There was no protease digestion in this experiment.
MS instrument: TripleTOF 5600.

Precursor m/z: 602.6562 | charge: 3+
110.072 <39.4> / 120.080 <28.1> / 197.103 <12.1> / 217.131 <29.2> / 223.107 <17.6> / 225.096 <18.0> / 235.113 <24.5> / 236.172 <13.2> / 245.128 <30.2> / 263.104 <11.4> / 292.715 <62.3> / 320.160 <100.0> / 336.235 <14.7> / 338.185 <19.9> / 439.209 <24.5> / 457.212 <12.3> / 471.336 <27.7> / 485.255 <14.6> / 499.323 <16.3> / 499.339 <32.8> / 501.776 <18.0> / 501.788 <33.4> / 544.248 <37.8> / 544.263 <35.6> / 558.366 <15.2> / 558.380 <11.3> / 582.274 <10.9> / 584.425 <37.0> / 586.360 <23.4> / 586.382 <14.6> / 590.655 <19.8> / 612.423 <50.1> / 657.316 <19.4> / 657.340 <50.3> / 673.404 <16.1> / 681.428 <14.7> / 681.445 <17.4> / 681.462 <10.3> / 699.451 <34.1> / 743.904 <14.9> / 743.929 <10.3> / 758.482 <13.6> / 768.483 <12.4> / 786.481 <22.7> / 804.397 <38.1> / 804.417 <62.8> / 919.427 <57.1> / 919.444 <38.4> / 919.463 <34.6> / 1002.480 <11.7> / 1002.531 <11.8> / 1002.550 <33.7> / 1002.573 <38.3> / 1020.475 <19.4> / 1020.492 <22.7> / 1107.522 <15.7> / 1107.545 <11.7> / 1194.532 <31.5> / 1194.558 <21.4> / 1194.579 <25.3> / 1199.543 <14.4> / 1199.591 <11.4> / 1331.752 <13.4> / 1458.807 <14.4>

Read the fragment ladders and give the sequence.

The neutral mass calculated from the precursor m/z 602.6562 and charge 3+ is 1804.947 Da.

The y ions, taken from the C-terminus, build up from water plus a proton (19.018):
y2 223.107: +204.089 = tentatively F + G, order unknown
y3 320.160: +97.053 = P
y4 457.212: +137.052 = H
y5 544.248: +87.036 = S
y6 657.340: +113.092 = L/I
y7 804.397: +147.057 = F
y8 919.427: +115.030 = D
y9 1020.475: +101.048 = T
y10 1107.522: +87.047 = S
MH+ minus the last y ion: 698.43 = a gap that this step does not resolve

With a proton (1.007) as the starting point, the b ladder from the N-terminus reads:
b? 499.339: +498.332 = a gap that this step does not resolve
b? 612.423: +113.084 = L/I
b? 699.451: +87.028 = S
b? 786.481: +87.030 = S
b? 1002.550: +216.069 = tentatively D + T, or E + S, order unknown

Result: <498.332>LSSTDFLSHP<204.089>, incomplete where a mass is shown. L stands for leucine or isoleucine, which have the same mass.

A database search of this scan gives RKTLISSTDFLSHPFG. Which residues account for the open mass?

498.332 Da is RKTL, whose residues add up to 498.328.
204.089 Da is FG, whose residues add up to 204.090.
Whole peptide: calculated 1804.947 Da, measured 1804.947.

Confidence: very strong, 99%
Matched peaks: 110.072 [H immonium], 120.080 [F immonium], 197.103 [SH-CO internal], 217.131 [PF-CO internal], 223.107 [y2], 225.096 [SH internal], 245.128 [PF internal], 263.104 [DF internal], 320.160 [y3], 338.185 [LSH internal], 439.209 [y4-H2O], 457.212 [y4], 471.336 [a4], 485.255 [FLSH internal], 499.339 [b4], 501.788 [b9++], 544.248 [y5], 584.425 [a5], 612.423 [b5], 657.340 [y6], 681.445 [b6-H2O], 699.451 [b6], 743.904 [b13++], 758.482 [a7], 768.483 [b7-H2O], 786.481 [b7], 804.397 [y7], 919.427 [y8], 1002.480 [y9-H2O], 1002.550 [b9], 1020.475 [y9], 1107.522 [y10], 1194.532 [y11], 1331.752 [b12-H2O]